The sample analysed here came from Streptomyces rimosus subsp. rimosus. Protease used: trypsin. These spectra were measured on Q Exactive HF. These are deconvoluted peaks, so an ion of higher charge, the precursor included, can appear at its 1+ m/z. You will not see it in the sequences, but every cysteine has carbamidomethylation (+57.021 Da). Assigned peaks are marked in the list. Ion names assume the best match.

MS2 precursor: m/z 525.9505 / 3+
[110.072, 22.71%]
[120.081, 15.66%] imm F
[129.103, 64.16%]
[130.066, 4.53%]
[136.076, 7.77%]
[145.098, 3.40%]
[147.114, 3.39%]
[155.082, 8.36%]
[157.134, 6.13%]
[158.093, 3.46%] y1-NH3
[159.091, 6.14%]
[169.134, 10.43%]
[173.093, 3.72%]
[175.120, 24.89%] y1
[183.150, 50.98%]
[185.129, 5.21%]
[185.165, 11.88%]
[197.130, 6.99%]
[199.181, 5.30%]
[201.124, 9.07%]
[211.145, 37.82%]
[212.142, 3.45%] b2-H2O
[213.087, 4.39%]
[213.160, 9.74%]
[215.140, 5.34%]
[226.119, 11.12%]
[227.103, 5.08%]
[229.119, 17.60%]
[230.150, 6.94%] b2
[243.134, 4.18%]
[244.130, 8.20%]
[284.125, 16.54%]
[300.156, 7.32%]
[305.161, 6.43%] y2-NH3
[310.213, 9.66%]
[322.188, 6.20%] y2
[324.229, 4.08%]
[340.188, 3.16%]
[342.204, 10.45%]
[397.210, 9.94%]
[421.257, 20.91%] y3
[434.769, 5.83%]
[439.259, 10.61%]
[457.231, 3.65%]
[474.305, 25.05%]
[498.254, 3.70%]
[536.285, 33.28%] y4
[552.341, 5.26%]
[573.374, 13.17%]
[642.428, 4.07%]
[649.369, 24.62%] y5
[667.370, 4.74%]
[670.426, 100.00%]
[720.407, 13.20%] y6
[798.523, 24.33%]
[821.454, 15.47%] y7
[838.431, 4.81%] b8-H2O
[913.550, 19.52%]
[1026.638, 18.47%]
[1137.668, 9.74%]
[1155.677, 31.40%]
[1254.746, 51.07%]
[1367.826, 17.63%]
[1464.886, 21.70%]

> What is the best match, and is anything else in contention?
{"TKPGELETALDVFR": "99%"}

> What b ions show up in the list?
b2.

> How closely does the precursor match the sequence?
Using the theoretical m/z of 525.9508, one obtains an error of -0.5 ppm.